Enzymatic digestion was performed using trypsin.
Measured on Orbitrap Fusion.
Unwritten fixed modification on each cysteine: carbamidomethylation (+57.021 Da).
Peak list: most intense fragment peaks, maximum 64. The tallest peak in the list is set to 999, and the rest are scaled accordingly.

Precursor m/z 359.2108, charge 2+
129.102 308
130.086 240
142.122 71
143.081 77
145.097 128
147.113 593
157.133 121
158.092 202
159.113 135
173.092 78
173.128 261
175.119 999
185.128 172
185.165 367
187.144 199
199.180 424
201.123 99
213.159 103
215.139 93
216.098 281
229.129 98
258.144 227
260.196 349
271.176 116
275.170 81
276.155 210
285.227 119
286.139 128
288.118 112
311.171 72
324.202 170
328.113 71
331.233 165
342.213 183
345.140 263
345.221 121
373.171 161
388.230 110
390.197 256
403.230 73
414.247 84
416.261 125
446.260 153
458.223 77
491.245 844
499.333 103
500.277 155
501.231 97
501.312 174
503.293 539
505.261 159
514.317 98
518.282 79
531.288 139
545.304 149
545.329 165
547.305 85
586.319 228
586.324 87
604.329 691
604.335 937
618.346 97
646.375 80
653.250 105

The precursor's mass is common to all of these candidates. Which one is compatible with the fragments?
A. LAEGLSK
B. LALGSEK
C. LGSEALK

C.

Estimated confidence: firm
Fragment annotation: y1-18 129.102, y1-17 130.086, y1 147.113, b3 258.144, y2 260.196, y3 331.233, b5 458.223, y5 547.305, y6-18 586.319, y6 604.329